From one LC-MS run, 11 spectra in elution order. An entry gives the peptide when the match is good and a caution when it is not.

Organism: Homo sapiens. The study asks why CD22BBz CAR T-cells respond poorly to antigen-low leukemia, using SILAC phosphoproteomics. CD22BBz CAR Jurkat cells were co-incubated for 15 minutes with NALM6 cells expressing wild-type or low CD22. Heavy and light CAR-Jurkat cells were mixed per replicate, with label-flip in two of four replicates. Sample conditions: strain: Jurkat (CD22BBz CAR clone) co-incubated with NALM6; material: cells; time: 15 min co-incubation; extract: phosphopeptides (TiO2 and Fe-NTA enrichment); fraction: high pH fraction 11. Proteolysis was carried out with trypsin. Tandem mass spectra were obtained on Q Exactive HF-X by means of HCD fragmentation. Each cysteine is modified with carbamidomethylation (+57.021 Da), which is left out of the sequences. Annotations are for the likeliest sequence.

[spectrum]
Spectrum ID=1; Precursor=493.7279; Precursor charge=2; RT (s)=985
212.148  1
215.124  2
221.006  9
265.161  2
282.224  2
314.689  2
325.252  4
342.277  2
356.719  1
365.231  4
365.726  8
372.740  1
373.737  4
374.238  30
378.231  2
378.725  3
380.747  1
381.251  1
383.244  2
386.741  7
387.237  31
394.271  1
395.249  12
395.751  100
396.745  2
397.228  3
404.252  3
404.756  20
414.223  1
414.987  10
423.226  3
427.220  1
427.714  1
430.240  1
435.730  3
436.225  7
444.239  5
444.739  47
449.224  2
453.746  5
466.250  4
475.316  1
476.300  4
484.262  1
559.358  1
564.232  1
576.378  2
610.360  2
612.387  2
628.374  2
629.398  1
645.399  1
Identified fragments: no assignments
Rank 1: no peptide assigned
Neutral mass: 985.441 Da

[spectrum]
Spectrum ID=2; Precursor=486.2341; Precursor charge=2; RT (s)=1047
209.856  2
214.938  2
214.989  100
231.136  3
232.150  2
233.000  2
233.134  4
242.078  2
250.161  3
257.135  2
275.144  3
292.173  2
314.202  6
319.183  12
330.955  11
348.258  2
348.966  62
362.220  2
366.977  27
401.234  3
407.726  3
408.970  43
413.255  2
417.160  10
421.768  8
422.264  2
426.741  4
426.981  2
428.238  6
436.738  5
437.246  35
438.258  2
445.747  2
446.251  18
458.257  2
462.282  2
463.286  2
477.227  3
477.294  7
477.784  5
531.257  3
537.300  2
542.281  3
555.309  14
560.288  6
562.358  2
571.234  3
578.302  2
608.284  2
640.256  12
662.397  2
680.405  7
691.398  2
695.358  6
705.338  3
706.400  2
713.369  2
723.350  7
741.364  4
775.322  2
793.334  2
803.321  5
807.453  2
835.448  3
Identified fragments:
- b2-18, 232.150
- b2-17, 233.134
- b2, 250.161
- y2, 314.202
- b3-98, 319.183
- y3, 401.234
- b3, 417.160
- parent-98^2+, 437.246
- y4, 458.257
- parent-18^2+, 477.227
- y5-18, 537.300
- y5, 555.309
- b6-98, 560.288
- b5, 571.234
- b6-18, 640.256
- b7-98, 723.350
- b7-18, 803.321
Rank 1: SR(+6.02)S(+79.97)PGSYK(+4.03) (prob. 99%)
Intensity explained: 25%
Bonds covered: 5 of 7
Organism: Homo sapiens
Neutral mass: 970.454 Da

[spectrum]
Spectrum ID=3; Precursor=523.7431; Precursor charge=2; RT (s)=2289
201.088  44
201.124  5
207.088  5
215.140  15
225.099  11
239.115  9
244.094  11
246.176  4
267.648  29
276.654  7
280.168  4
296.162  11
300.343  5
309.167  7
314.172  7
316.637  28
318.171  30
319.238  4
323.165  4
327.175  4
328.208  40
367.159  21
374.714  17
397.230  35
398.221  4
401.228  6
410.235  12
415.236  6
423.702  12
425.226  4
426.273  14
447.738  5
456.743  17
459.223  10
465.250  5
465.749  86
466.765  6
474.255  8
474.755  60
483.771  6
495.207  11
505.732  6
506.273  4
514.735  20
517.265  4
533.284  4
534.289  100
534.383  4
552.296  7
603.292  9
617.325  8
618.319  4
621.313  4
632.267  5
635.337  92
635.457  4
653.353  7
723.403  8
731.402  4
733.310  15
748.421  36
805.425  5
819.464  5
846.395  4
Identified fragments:
- b2, 201.088
- int LT, 215.140
- int TH, 239.115
- y4-98^2+, 267.648
- b3-18, 296.162
- b3, 314.172
- y4^2+, 316.637
- y5-98^2+, 318.171
- y2, 328.208
- y5^2+, 367.159
- y6-98^2+, 374.714
- y3-98, 397.230
- y7-98^2+, 410.235
- y6^2+, 423.702
- y7^2+, 459.223
- parent-98^2+, 474.755
- y3, 495.207
- parent-18^2+, 514.735
- y4-98, 534.289
- y4, 632.267
- y5-98, 635.337
- y5, 733.310
- y6-98, 748.421
- y7-98, 819.464
- y6, 846.395
Rank 1: EALTHS(+79.97)FR(+6.02) (prob. 99%)
Intensity explained: 68%
Bonds covered: 6 of 7
Organism: Homo sapiens
Neutral mass: 1045.472 Da

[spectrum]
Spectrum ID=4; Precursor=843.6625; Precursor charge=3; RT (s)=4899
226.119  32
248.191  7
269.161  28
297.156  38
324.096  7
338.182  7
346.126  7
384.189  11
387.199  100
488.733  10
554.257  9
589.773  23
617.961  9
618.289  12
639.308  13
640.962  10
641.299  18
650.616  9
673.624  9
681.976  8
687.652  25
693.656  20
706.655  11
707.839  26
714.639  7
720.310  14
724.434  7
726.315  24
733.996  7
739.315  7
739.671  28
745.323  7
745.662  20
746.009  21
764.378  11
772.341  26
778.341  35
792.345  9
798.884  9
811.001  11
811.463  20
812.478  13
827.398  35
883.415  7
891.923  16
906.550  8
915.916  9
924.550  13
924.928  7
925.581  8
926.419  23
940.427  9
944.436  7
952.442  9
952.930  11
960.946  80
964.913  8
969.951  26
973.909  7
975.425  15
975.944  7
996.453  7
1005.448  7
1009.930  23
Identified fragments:
- b3-98, 226.119
- b4-98, 297.156
- b3, 324.096
- b5-98, 384.189
- y3, 387.199
- y8^2+, 488.733
- y9^2+, 554.257
- y10^2+, 589.773
- y11^2+, 639.308
- y5-17, 641.299
- y12^2+, 707.839
- y13^2+, 764.378
- y14-98^2+, 798.884
- parent-98^3+, 811.001
- y15-98^2+, 827.398
- y16-98^2+, 891.923
- y17-98^2+, 975.425
Rank 1: VGS(+79.97)ASS(+79.97)EGS(+79.97)IHVAMGNFRDPDR (prob. 85%); or VGSAS(+79.97)S(+79.97)EGS(+79.97)IHVAMGNFRDPDR (prob. 10%)
Too few site-determining ions to place the modification firmly.
Intensity explained: 36%
Bonds covered: 8 of 21
Organism: Homo sapiens
Neutral mass: 2527.966 Da

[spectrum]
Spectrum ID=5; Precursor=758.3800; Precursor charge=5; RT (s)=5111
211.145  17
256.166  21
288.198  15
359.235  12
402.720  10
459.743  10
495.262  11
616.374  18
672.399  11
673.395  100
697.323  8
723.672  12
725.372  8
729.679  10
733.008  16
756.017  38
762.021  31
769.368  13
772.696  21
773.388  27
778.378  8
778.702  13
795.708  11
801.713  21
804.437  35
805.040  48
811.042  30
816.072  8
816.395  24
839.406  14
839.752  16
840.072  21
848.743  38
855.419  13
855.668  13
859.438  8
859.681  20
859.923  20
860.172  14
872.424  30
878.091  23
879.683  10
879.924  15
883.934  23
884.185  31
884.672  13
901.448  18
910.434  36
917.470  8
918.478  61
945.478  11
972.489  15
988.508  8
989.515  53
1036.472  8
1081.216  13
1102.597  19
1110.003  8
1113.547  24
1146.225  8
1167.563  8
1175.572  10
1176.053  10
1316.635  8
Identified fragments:
- b3, 256.166
- y2, 288.198
- y3, 359.235
- y8^2+, 402.720
- y9^2+, 459.743
- y10^2+, 495.262
- y6, 616.374
- y7, 673.395
- y8, 804.437
- y9-17, 901.448
- y9, 918.478
- y19^2+, 945.478
- y10-17, 972.489
- y10, 989.515
- y11, 1102.597
- y30^3+, 1113.547
- b33^3+, 1167.563
Rank 1: AAIPPPVYEEQDR(+6.02)PR(+6.02)S(+79.97)PTGPSNSFLANMGGTVAHK(+4.03) (prob. 75%); or AAIPPPVY(+79.97)EEQDR(+6.02)PR(+6.02)SPTGPSNSFLANMGGTVAHK(+4.03) (prob. 5%)
Too few site-determining ions to place the modification firmly.
Neutral mass: 3786.864 Da

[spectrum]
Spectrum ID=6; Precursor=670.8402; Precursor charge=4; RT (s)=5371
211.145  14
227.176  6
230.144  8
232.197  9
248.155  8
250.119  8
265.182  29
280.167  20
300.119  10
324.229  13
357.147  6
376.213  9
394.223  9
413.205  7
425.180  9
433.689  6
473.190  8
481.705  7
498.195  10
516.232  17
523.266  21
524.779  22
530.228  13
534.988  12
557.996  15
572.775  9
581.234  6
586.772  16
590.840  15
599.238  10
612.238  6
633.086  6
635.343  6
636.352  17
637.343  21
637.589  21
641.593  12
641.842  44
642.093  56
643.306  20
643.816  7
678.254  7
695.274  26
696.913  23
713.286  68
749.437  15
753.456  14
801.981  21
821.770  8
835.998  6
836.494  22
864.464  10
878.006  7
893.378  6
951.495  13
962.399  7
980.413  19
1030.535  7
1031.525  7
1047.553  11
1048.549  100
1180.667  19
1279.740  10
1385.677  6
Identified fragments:
- int PL, 211.145
- int LL, 227.176
- int VK(+4.03), 232.197
- y2-17, 248.155
- y2, 265.182
- int PSD, 300.119
- int PLL, 324.229
- b7^2+, 357.147
- y3-18, 376.213
- y3, 394.223
- int PSDL, 413.205
- b5, 498.195
- y4, 523.266
- y9^2+, 524.779
- y14^3+, 534.988
- b6-18, 581.234
- y10^2+, 590.840
- b6, 599.238
- y5, 636.352
- b7-18, 695.274
- y12^2+, 696.913
- b7, 713.286
- y6, 749.437
- y13^2+, 753.456
- y14^2+, 801.981
- y15-98^2+, 836.494
- y7, 864.464
- b9-18, 893.378
- y8, 951.495
- b10-98, 980.413
- y9-18, 1030.535
- y9-17, 1031.525
- y9, 1048.549
- y10, 1180.667
- y11, 1279.740
Rank 1: TGSDHTNPTS(+79.97)PLLVK(+4.03)PSDLLEENK(+4.03) (prob. 98%)
Intensity explained: 61%
Bonds covered: 16 of 23
Organism: Homo sapiens
Neutral mass: 2679.332 Da

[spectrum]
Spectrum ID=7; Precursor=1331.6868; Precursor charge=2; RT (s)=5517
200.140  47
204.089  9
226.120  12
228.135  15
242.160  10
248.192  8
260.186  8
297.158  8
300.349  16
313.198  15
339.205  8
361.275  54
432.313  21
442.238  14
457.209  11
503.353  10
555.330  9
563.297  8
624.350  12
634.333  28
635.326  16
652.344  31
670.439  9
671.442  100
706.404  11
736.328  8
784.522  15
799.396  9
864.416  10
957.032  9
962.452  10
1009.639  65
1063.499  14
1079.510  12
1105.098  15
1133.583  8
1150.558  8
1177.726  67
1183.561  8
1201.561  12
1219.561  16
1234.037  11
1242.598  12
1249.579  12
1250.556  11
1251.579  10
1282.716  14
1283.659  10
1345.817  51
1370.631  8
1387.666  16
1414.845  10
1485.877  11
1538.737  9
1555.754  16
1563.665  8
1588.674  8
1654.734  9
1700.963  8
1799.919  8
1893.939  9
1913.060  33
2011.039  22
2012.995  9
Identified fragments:
- int PQ, 226.120
- int GLG, 228.135
- int PQA, 297.158
- int PQI, 339.205
- y3, 361.275
- y4, 432.313
- y5, 503.353
- b7-18, 563.297
- a8, 624.350
- b8-18, 634.333
- b8-17, 635.326
- b8, 652.344
- y7, 671.442
- y8, 784.522
- b10, 864.416
- y20-98^2+, 957.032
- y10, 1009.639
- b12, 1079.510
- y23-98^2+, 1105.098
- b13, 1150.558
- y12, 1177.726
- b14-98, 1219.561
- parent-98^2+, 1282.716
- y14, 1345.817
- b16-98, 1387.666
- y15-98, 1414.845
- y16-98, 1485.877
- b18-98, 1555.754
- y18-98, 1700.963
- b21-98, 1893.939
- y20-98, 1913.060
- y20, 2011.039
Rank 1: GAGLGPQAPDSQAS(+79.97)PAPAPQIPAAAPLK(+4.03) (prob. 90%)
Intensity explained: 67%
Bonds covered: 12 of 27
Organism: Homo sapiens
Neutral mass: 2661.359 Da

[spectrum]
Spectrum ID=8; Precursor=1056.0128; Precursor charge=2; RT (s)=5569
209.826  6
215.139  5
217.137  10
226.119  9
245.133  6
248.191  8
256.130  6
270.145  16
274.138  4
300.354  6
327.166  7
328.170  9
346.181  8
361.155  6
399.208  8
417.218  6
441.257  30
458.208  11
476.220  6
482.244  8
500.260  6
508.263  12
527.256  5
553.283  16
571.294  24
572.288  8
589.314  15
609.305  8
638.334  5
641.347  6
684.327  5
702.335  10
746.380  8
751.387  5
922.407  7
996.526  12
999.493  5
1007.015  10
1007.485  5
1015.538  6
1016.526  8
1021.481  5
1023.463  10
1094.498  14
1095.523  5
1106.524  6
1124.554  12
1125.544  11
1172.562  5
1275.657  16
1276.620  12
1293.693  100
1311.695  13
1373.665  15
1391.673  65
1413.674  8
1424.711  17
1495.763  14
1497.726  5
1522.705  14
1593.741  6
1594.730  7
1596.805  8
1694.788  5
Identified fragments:
- int LT, 215.139
- a2, 217.137
- b2, 245.133
- int TAT-18, 256.130
- int TAT, 274.138
- b3-18, 328.170
- b3, 346.181
- b4-18, 399.208
- b4, 417.218
- y3, 441.257
- b5-18, 500.260
- b6-18, 571.294
- y5-98, 638.334
- b7-18, 702.335
- y7, 922.407
- y9-98, 996.526
- b10-18, 999.493
- parent-98^2+, 1007.015
- y8, 1023.463
- y9, 1094.498
- b13, 1276.620
- y12-98, 1293.693
- y12-18, 1373.665
- y12, 1391.673
- y13-98, 1424.711
- y14-98, 1495.763
- y13, 1522.705
- y14, 1593.741
- y15-98, 1596.805
- y15, 1694.788
Rank 1: MLTATAMPTVATSVQS(+79.97)PYR(+6.02) (prob. 90%)
Intensity explained: 62%
Bonds covered: 11 of 18
Organism: Homo sapiens
Neutral mass: 2110.011 Da

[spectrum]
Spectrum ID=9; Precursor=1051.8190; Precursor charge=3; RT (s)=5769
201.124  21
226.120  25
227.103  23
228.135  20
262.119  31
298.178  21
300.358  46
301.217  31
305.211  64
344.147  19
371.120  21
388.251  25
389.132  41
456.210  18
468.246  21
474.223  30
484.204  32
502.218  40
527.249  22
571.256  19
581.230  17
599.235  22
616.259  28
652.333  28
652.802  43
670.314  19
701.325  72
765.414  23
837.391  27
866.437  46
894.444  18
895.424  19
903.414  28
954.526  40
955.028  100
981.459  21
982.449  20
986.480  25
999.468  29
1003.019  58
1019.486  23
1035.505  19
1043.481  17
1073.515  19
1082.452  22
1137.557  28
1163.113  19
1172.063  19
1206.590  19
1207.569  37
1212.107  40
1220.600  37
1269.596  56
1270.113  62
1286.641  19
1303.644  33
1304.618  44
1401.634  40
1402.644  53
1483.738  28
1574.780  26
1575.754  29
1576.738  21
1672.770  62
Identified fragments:
- int PVT, 298.178
- int PAK(+4.03), 301.217
- y3, 305.211
- int DDL, 344.147
- b4-18, 371.120
- y4-98, 388.251
- b4, 389.132
- a5, 474.223
- b5-18, 484.204
- b5, 502.218
- b6-17, 599.235
- b6, 616.259
- y12-98^2+, 652.333
- y11^2+, 652.802
- y12^2+, 701.325
- y16-17^2+, 894.444
- b9-18, 895.424
- b10-18, 982.449
- y22-98^2+, 1172.063
- y11-98, 1206.590
- y23-98^2+, 1220.600
- y23^2+, 1269.596
- y12-98, 1303.644
- y12, 1401.634
- y12 13C, 1402.644
- y15-98, 1574.780
- y15, 1672.770
Rank 1: GTDDLNPVTST(+79.97)PAK(+4.03)PSSPPPEFSFNT(+79.97)PGK(+4.03) (prob. 35%); or GTDDLNPVTS(+79.97)TPAK(+4.03)PSSPPPEFSFNT(+79.97)PGK(+4.03) (prob. 25%); or GTDDLNPVT(+79.97)STPAK(+4.03)PSSPPPEFSFNT(+79.97)PGK(+4.03) (prob. 15%); or GTDDLNPVTST(+79.97)PAK(+4.03)PSSPPPEFS(+79.97)FNTPGK(+4.03) (prob. 10%)
Too few site-determining ions to place the modification firmly.
Neutral mass: 3152.435 Da

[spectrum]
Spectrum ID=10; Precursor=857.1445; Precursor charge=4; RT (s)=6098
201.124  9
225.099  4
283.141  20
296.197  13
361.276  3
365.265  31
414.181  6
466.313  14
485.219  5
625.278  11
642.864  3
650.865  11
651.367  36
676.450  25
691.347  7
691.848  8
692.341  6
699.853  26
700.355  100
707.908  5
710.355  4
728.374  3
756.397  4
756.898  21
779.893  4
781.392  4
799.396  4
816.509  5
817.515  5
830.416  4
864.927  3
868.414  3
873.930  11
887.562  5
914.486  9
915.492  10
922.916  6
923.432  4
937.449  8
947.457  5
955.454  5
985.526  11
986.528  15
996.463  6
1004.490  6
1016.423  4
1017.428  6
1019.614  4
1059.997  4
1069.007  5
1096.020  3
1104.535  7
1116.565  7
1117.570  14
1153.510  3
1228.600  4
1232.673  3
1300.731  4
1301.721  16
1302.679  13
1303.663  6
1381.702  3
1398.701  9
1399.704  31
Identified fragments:
- b2, 225.099
- b7-18, 710.355
- y13-98^2+, 779.893
- b8-18, 781.392
- b8, 799.396
- y14-98^2+, 830.416
- b9-18, 868.414
- y15-98^2+, 873.930
- y15^2+, 922.916
- y16-98^2+, 947.457
- b10-18, 955.454
- y16^2+, 996.463
- y17-98^2+, 1004.490
- y18-98^2+, 1069.007
- y19-98^2+, 1104.535
- y19^2+, 1153.510
Rank 1: SHTVTTTASSFAENFSTS(+79.97)SSSFAYDR(+6.02)EFLR(+6.02) (prob. 30%); or SHTVTTTASSFAENFSTSS(+79.97)SSFAYDR(+6.02)EFLR(+6.02) (prob. 20%); or SHTVTTTASSFAENFSTSSS(+79.97)SFAYDR(+6.02)EFLR(+6.02) (prob. 15%); or SHTVTTTASSFAENFSTSSSS(+79.97)FAYDR(+6.02)EFLR(+6.02) (prob. 15%)
Too few site-determining ions to place the modification firmly.
Organism: Homo sapiens
Neutral mass: 3424.549 Da

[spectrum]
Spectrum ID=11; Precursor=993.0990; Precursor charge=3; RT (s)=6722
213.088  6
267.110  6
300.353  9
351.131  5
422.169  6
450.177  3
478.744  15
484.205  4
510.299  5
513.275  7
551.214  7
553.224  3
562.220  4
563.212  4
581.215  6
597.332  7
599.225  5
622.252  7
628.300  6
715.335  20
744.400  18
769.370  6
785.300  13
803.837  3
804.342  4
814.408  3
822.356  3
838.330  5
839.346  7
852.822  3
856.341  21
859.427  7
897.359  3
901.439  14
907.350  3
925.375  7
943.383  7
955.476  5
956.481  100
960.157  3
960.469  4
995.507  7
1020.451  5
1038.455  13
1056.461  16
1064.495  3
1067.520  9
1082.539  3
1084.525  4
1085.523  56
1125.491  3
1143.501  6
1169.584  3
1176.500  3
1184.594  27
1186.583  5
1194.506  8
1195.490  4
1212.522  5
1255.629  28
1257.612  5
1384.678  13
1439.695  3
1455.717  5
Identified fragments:
- int PD, 213.088
- b2, 267.110
- b4-18, 450.177
- y8^2+, 478.744
- int PDAEA, 484.205
- y4, 510.299
- b5-18, 581.215
- y5, 597.332
- b5, 599.225
- y6, 744.400
- b6, 785.300
- b7-18, 838.330
- b15-18^2+, 852.822
- b7, 856.341
- y7, 859.427
- b8, 943.383
- y8, 956.481
- b9-18, 1038.455
- b9, 1056.461
- y9-18, 1067.520
- y9, 1085.523
- b10-18, 1125.491
- b10, 1143.501
- y10, 1184.594
- b11-98, 1212.522
- y11, 1255.629
- y12, 1384.678
- y13, 1455.717
Rank 1: EHNSMWASLSS(+79.97)PDAEAVEPDFSSIER(+6.02) (prob. 95%)
Intensity explained: 68%
Bonds covered: 17 of 25
Organism: Homo sapiens
Neutral mass: 2976.275 Da